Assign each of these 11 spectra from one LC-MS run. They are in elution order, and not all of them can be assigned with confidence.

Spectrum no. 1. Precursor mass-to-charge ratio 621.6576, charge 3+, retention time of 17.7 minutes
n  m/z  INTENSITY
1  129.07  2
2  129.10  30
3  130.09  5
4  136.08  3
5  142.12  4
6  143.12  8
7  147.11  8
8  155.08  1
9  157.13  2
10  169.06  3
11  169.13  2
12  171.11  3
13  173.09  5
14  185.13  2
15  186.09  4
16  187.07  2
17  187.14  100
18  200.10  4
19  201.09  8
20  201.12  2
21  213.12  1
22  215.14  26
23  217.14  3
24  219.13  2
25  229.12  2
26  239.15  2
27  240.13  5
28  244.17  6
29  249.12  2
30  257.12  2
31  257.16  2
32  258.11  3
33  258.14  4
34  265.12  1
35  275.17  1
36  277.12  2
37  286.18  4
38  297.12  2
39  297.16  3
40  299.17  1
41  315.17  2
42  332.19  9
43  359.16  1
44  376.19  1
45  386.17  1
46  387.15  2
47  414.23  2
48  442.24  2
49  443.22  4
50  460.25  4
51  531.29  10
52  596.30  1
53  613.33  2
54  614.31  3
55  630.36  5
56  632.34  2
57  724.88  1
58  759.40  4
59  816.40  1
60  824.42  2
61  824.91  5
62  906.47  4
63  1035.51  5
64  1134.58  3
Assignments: y1-H2O+ 129.10, y1-NH3+ 130.09, int. VA-CO 143.12, y1+ 147.11, int. LA-CO 157.13, int. EG-H2O 169.06, int. VA 171.11, int. AE-CO 173.09, int. LA 185.13, int. QG 186.09, int. EG 187.07, a2+ 187.14, int. AQ 200.10, int. AE 201.09, int. VE-CO 201.12, b2+ 215.14, int. VE 229.12, int. EF-CO 249.12, int. AQG 257.12, y2-H2O+ 257.16, int. AEG 258.11, y2-NH3+ 258.14, y2+ 275.17, int. EF 277.12, b3+ 286.18, int. VAQ 299.17, y3-NH3+ 315.17, y3+ 332.19, int. VEF 376.19, int. AEGQ(deam) 387.15, int. GQ(deam)KV 414.23, y4-H2O+ 442.24, y4-NH3+ 443.22, y4+ 460.25, y5+ 531.29, y6-NH3+ 613.33, y6+ 630.36, y13++ 724.88, y7+ 759.40, y15-NH3++ 816.40, y15++ 824.91, y8+ 906.47, y9+ 1035.51, y10+ 1134.58
Best candidate: TLAEGQ(deam)KVEFEVAQGQK
Confidence in the match: 0.90
Also possible: none
Calculated monoisotopic mass: 1861.9422 Da
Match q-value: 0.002
Organism: Vibrio anguillarum
Neutral mass: 1861.951 Da
Residues whose order the peaks leave open: T1-L2, G5-K7

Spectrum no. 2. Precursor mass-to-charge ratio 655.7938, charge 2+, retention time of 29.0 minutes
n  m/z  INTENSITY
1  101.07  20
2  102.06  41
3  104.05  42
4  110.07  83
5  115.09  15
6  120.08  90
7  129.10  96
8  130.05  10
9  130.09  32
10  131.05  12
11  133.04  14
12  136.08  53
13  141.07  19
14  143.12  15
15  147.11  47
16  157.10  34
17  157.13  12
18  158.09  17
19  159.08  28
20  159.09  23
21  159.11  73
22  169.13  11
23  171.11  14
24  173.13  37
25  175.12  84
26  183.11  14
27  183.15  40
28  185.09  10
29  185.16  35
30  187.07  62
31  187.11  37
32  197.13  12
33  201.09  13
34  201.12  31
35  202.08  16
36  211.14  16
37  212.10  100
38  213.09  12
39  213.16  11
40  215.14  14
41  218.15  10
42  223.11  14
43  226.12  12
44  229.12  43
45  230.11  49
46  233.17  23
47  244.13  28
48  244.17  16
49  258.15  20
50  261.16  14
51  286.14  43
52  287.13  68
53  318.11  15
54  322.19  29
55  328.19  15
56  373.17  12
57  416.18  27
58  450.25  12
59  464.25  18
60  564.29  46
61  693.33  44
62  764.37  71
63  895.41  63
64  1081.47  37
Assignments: Q immonium 101.07, E immonium 102.06, M immonium 104.05, F immonium 120.08, b1+ 131.05, y1-NH3+ 158.09, y1+ 175.12, b2-H2O+ 212.10, b2+ 230.11, int. VGE 286.14, b3+ 287.13, int. GEM 318.11, y2+ 322.19, b4+ 416.18, y3+ 450.25, y4+ 564.29, y5+ 693.33, y6+ 764.37, y7+ 895.41, y9+ 1081.47
Best candidate: (carb)-SVGEMAENQFR
Confidence in the match: 0.90
Also possible: none
Calculated monoisotopic mass: 1309.5721 Da
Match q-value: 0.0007
Organism: Vibrio anguillarum
Neutral mass: 1309.573 Da
Residues whose order the peaks leave open: none

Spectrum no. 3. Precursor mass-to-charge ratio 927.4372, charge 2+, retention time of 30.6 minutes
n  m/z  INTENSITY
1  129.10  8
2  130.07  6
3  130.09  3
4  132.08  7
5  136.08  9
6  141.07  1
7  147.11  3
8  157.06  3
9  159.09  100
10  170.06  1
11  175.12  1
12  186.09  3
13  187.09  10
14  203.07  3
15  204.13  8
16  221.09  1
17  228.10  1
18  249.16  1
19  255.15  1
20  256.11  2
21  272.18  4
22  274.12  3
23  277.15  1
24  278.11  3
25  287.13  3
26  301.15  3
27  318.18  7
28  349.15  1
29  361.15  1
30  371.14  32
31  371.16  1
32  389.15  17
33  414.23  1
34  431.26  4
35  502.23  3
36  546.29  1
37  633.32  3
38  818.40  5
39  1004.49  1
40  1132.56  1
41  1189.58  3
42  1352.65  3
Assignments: y1-H2O+ 129.10, y1-NH3+ 130.09, Y immonium 136.08, y1+ 147.11, W immonium 159.09, int. GQ 186.09, b2+ 203.07, y2+ 204.13, int. YG 221.09, int. IY-CO 249.16, int. SW-H2O 256.11, int. SW 274.12, int. IY 277.15, int. YGG 278.11, y3-NH3+ 301.15, y3+ 318.18, int. YGGA 349.15, a3+ 361.15, b3-H2O+ 371.14, b3+ 389.15, y4-NH3+ 414.23, y4+ 431.26, b4+ 502.23, y5+ 546.29, y6+ 633.32, y8+ 818.40, y10+ 1004.49, y12+ 1132.56, y13+ 1189.58, y14+ 1352.65
Best candidate: DSWIYGGASVGQSDLNGK
Confidence in the match: 0.99
Also possible: none
Calculated monoisotopic mass: 1852.8592 Da
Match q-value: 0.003
Neutral mass: 1852.860 Da
Residues whose order the peaks leave open: D1-S2, G7-A8, S9-V10, G11-Q12

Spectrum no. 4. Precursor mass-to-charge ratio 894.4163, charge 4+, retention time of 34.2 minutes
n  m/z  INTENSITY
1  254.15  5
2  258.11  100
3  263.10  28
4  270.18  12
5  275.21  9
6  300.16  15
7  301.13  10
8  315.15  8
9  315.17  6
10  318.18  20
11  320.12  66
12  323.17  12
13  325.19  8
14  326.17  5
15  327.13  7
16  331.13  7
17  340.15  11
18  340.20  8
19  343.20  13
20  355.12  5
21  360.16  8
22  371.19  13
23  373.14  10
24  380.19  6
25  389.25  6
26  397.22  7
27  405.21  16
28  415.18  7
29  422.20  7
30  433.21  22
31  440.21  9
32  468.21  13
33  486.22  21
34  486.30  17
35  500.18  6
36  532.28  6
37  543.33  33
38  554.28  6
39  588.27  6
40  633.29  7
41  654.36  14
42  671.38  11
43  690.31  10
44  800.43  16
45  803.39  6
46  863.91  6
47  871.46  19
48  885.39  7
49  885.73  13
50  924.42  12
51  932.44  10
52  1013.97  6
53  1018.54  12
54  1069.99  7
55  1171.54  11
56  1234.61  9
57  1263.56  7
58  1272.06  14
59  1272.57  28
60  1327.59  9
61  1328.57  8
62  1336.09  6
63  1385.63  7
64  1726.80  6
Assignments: b3+ 258.11, int. DF 263.10, int. GIV 270.18, y2+ 275.21, int. GEL 300.16, int. YH 301.13, int. WQ 315.15, int. VQS 315.17, int. FGI 318.18, int. DFG 320.12, int. QSD 331.13, int. PNK 340.20, a4+ 343.20, b4+ 371.19, y3+ 389.25, int. GPNK 397.22, int. LDFG 433.21, b5-H2O+ 468.21, b5+ 486.22, y4+ 486.30, y5+ 543.33, b6+ 633.29, y6-NH3+ 654.36, y6+ 671.38, b7+ 690.31, y7+ 800.43, b8+ 803.39, y16++ 863.91, y8+ 871.46, y17++ 932.44, y18++ 1013.97, y9+ 1018.54, y11+ 1234.61, y22-NH3++ 1263.56, y22++ 1272.06, y22++ isotope 1272.57, y23-NH3++ 1327.59, y23++ 1336.09, y24++ 1385.63, y16+ 1726.80
Best candidate: AGELDFGIVQSDWQYHGYNGTSEFAEQGPNKK as its M+2 isotope
Confidence in the match: 0.98
Also possible: none
Calculated monoisotopic mass: 3571.6280 Da
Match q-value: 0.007
Organism: Vibrio anguillarum
Neutral mass: 3573.636 Da (M+2 peak)
Residues whose order the peaks leave open: A1-E3, S11-Q14, G17-T21, S22-E23

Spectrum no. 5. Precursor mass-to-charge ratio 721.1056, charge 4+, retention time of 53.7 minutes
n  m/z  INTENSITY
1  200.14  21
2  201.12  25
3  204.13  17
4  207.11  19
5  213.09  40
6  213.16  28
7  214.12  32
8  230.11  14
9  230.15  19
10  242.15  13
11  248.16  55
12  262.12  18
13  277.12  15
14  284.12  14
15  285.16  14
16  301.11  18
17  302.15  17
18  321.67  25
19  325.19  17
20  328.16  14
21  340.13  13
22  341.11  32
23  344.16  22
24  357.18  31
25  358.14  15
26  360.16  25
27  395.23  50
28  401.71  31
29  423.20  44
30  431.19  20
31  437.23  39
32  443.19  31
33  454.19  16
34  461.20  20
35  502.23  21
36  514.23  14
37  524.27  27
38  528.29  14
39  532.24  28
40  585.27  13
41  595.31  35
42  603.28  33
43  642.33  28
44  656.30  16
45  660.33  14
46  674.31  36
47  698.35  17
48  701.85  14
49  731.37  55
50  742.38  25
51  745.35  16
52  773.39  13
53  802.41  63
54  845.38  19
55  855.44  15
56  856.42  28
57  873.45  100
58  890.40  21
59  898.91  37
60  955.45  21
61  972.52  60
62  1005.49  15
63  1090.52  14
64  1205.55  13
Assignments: b2+ 200.14, int. PD 213.09, int. VL 213.16, int. AAA 214.12, y2-H2O+ 230.15, int. AAV 242.15, y2+ 248.16, int. FN 262.12, int. EF 277.12, int. APD 284.12, int. LGN 285.16, b6-H2O++ 321.67, b7-H2O++ 357.18, int. PDF 360.16, y3+ 395.23, b8++ 401.71, int. APDF 431.19, b9++ 437.23, int. PDFT 461.20, y4+ 524.27, int. PDFTA 532.24, y5+ 595.31, y10++ 603.28, b6-H2O+ 642.33, b6+ 660.33, b7+ 731.37, y6+ 742.38, b8+ 802.41, b9-H2O+ 855.44, y7+ 856.42, b9+ 873.45, y16-NH3++ 890.40, y16++ 898.91, y17++ 955.45, b10+ 972.52, y9+ 1090.52, y10+ 1205.55
Best candidate: KAPDFTAAAVLGNGEIVDSFNFAEFTK with a sodium ion in place of a proton (+21.982 Da) (unlocalised)
Confidence in the match: 0.90
Also possible: none
Organism: Vibrio anguillarum
Neutral mass: 2880.393 Da

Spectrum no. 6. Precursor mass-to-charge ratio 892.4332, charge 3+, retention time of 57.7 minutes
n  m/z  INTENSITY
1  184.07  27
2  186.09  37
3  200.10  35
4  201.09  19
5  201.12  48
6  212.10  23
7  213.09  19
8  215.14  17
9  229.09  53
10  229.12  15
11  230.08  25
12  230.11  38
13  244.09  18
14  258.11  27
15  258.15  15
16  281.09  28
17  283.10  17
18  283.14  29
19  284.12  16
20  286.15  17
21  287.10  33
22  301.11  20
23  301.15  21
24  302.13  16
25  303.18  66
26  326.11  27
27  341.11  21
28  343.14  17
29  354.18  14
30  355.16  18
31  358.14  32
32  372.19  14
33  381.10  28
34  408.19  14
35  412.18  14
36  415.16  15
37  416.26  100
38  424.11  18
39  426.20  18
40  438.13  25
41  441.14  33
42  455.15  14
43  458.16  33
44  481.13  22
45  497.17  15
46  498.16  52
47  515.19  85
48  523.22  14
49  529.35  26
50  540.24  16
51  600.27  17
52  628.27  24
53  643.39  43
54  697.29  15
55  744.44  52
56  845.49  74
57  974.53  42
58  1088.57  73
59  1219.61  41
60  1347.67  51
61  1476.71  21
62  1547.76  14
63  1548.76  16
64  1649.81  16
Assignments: int. AN 186.09, int. AQ 200.10, int. AE 201.09, int. IS 201.12, int. QT-H2O 212.10, b2+ 229.09, int. ND 230.08, int. QT 230.11, int. NE 244.09, int. AEG 258.11, int. GIS 258.15, int. AQT-H2O 283.14, int. TAE-H2O 284.12, y2-NH3+ 286.15, int. NDG 287.10, int. AND 301.11, int. AQT 301.15, int. TAE 302.13, y2+ 303.18, b3-NH3+ 326.11, b3+ 343.14, int. ANDG 358.14, int. AQTA 372.19, y3+ 416.26, b4-NH3+ 441.14, b4+ 458.16, b5-H2O+ 497.17, b5-NH3+ 498.16, b5+ 515.19, y4+ 529.35, a6+ 600.27, b6+ 628.27, y5+ 643.39, b7-H2O+ 697.29, y6+ 744.44, y7+ 845.49, y8+ 974.53, y9+ 1088.57, y10+ 1219.61, y12+ 1347.67, y13+ 1476.71, y14+ 1547.76, y14+ isotope 1548.76
Best candidate: (carb)-NANDGISIAQTAEGAMNETTNILQR
Confidence in the match: 0.80
Also possible: none
Neutral mass: 2674.278 Da

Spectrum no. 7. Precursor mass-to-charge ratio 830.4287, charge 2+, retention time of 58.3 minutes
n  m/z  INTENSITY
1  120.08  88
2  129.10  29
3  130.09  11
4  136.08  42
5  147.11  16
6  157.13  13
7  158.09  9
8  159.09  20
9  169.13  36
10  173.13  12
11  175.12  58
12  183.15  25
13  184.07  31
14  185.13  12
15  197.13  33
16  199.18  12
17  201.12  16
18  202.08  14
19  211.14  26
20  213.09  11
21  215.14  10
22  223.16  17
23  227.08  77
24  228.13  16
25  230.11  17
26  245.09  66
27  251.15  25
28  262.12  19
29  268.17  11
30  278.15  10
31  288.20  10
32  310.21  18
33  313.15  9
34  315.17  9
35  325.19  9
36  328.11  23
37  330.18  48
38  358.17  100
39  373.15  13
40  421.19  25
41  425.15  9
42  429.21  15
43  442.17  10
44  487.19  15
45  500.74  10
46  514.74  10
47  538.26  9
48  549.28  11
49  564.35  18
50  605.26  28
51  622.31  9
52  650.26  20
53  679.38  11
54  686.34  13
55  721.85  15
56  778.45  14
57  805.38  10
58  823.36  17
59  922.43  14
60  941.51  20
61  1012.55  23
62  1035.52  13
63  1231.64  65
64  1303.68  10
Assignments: y1-NH3+ 158.09, y1+ 175.12, b2-H2O+ 227.08, b2+ 245.09, int. APV 268.17, int. PVL 310.21, a3+ 330.18, b3+ 358.17, y3+ 421.19, b4+ 429.21, y7+ 823.36, y8+ 922.43, y9+ 1035.52, y11+ 1231.64
Best candidate: (carb)-SNLAPVLVSSLDMDR
Confidence in the match: 0.90
Also possible: none
Calculated monoisotopic mass: 1658.8298 Da
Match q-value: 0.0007
Organism: Vibrio anguillarum
Neutral mass: 1658.843 Da
Residues whose order the peaks leave open: S1-N2, P5-V6, S9-D12, M13-D14

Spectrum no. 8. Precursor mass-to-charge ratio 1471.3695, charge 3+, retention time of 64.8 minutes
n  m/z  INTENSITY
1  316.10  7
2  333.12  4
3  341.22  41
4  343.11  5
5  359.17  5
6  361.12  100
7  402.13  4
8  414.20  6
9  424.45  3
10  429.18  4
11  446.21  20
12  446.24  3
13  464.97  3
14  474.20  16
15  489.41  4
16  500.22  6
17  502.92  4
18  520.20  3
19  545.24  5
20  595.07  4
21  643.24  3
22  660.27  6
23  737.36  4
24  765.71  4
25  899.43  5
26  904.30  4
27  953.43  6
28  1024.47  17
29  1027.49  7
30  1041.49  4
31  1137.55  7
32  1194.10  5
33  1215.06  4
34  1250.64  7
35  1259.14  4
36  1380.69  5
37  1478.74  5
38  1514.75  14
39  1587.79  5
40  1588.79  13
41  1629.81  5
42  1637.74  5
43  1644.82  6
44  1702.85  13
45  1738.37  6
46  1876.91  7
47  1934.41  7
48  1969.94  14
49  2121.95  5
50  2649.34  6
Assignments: a3+ 333.12, b3-H2O+ 343.11, int. MNI 359.17, b3+ 361.12, int. NIAD 414.20, a4+ 446.21, b4+ 474.20, b5+ 545.24, b6-NH3+ 643.24, b6+ 660.27, y6+ 737.36, y8+ 953.43, y9+ 1024.47, y10+ 1137.55, y20++ 1194.10, y11+ 1250.64, y26++ 1514.75, y14+ 1629.81, y28++ 1644.82, y32++ 1876.91, y33++ 1934.41, y34++ 1969.94
Best candidate: DMNIADYDADLFAAIQEETLRQ(deam)EEHIELIASENYTSPR
Confidence in the match: 0.70
Also possible: DMNIADYDADLFAAIQ(deam)EETLRQEEHIELIASENYTSPR [0.05]
The fragments leave the site open.
Neutral mass: 4411.087 Da

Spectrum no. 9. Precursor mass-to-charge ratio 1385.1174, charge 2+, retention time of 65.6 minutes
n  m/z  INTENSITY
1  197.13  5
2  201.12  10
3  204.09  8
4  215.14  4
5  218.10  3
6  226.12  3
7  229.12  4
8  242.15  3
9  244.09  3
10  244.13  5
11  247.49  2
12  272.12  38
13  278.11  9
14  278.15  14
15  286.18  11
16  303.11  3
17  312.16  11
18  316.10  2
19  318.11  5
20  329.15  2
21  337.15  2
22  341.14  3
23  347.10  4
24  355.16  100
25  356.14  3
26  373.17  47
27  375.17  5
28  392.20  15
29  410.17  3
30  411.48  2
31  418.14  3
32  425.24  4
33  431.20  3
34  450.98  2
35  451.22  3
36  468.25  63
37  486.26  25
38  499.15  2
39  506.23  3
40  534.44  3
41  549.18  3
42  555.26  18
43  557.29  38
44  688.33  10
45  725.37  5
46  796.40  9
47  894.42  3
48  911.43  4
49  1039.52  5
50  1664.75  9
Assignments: int. IT-H2O 197.13, int. IT 215.14, int. AGI 242.15, int. DAG 244.09, a2+ 244.13, b2+ 272.12, int. YN 278.11, y2+ 278.15, int. TLA 286.18, int. C(cam)AA 303.11, int. AMD 318.11, int. DC(cam)A 347.10, b3-H2O+ 355.16, b3+ 373.17, y3-NH3+ 375.17, y3+ 392.20, int. FFD 410.17, int. DC(cam)AA 418.14, int. LAMD 431.20, b4-H2O+ 468.25, b4+ 486.26, int. FDKD 506.23, y4+ 555.26, b5+ 557.29, b6+ 688.33, y6+ 725.37, y7+ 796.40, y8+ 911.43, y9+ 1039.52, y14+ 1664.75
Best candidate: (carb)-DITLAMDC(cam)AASEFFDKDAGIYNMK
Confidence in the match: 0.90
Also possible: none
Calculated monoisotopic mass: 2768.2132 Da
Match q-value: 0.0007
Organism: Vibrio anguillarum
Neutral mass: 2768.220 Da
Residues whose order the peaks leave open: D1-I2, D7-A10, S11-D15, G19-I20, M23-K24

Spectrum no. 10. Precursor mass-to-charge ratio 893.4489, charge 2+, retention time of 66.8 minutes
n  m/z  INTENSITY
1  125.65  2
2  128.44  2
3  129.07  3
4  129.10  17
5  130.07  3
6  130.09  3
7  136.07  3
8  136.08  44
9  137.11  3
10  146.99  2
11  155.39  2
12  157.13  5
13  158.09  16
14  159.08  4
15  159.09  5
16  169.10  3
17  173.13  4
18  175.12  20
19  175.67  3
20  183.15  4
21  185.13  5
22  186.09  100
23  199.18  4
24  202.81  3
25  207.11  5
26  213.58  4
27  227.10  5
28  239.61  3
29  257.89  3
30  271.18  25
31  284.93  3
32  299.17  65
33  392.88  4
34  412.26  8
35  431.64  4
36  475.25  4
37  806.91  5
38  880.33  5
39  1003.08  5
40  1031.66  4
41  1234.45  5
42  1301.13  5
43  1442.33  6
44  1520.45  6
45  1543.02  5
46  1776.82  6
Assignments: none made
Best candidate: no confident match
Neutral mass: 1784.883 Da

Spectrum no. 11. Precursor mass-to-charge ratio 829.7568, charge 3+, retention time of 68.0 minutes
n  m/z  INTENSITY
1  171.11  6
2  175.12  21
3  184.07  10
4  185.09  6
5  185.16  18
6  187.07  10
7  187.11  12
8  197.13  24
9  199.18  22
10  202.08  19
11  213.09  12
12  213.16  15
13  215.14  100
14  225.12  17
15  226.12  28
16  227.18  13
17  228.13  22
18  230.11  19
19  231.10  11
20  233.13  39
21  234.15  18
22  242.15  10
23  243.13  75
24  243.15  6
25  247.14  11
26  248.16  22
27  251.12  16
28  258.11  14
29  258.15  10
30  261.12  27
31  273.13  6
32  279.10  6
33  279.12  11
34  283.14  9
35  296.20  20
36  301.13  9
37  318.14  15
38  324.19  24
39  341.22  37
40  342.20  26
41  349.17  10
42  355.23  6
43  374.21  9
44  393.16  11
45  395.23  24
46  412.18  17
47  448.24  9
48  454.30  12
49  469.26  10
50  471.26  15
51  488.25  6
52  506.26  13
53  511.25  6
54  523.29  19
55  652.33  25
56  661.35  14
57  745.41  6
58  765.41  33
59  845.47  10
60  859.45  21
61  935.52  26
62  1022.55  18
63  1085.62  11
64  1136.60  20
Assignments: int. GL 171.11, int. NS-H2O 184.07, int. LV-CO 185.16, int. LL-CO 199.18, int. NS 202.08, int. LV 213.16, a2+ 215.14, b2-H2O+ 225.12, int. LL 227.18, int. IN 228.13, int. EQ-CO 230.11, int. PY-CO 233.13, b2+ 243.13, int. VF 247.14, y2+ 248.16, int. FM-CO 251.12, int. EQ 258.11, int. SGL 258.15, int. PY 261.12, int. NW-CO 273.13, int. FM 279.12, int. NW 301.13, int. GPY 318.14, b3-H2O+ 324.19, b3+ 342.20, y6-H2O++ 374.21, int. FMN 393.16, y3+ 395.23, b4-H2O+ 471.26, int. PYIN 488.25, y4-NH3+ 506.26, y4+ 523.29, y5+ 652.33, y6+ 765.41, y8+ 935.52, y9+ 1022.55, y10+ 1136.60
Best candidate: ELVFMNWGPYINSGLLEQFTK as its M+1 isotope
Confidence in the match: 0.98
Also possible: none
Calculated monoisotopic mass: 2485.2352 Da
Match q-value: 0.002
Neutral mass: 2486.249 Da (M+1 peak)
Residues whose order the peaks leave open: E1-L2, F4-I11, G14-L15, T20-K21

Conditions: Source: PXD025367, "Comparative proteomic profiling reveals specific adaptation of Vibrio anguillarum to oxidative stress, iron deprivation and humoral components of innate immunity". The sample under study is from Vibrio anguillarum. Proteins were subjected to digestion with trypsin. Instrument = Q Exactive; fragmentation = HCD.